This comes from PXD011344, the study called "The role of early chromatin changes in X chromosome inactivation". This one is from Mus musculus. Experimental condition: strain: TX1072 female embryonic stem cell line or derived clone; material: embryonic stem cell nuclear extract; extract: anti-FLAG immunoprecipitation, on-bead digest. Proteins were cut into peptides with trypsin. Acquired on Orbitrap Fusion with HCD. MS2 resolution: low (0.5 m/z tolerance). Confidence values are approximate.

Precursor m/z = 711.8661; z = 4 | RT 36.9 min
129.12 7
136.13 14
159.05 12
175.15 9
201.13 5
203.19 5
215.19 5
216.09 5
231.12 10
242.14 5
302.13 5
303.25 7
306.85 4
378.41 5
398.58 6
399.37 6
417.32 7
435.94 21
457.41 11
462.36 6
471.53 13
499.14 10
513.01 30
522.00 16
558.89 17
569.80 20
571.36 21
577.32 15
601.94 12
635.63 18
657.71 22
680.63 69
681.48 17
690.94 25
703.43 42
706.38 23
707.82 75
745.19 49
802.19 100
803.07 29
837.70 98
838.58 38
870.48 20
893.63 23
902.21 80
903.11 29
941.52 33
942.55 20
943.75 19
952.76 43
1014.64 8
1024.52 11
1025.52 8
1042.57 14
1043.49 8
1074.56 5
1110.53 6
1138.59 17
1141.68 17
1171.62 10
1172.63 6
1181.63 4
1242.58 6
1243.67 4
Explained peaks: 175.15: y1 +R; 417.32: y3 +KN; 680.63: y12++; 745.19: y13++ +E; 802.19: y14++ +N; 837.70: y15++ +A; 558.89: y15+++; 902.21: y16++ +E; 601.94: y16+++; 952.76: y17++ +T; 635.63: y17+++; 242.14: b2 +LQ; 378.41: b6++; 870.48: b7 +D; 435.94: b7++; 941.52: b8 +A; 471.53: b8++; 1042.57: b9 +T; 522.00: b9++; 1242.58: b11 +EA; 1014.64: b18++; 1024.52: b9-H2O; 1171.62: b10 or y10-H2O; 942.55: b8 M+1; 1043.49: b9 M+1; 1243.67: b11 M+1
First choice: LQRELDDATEANEGLSREVSTLKNR (confidence 0.99)
Modified residues: none
Calculated monoisotopic mass: 2843.4373 Da
Explained intensity: 53%
Cleavages seen: 12 of 24
Source protein: Myosin-10 (Myh10, Q61879)
Residues: 1903-1927
Taxon: Mus musculus
Precursor neutral mass: 2843.435 Da
Residues whose order the peaks leave open: L1-Q2, R3-D6, G14-E18, V19-L22, K23-N24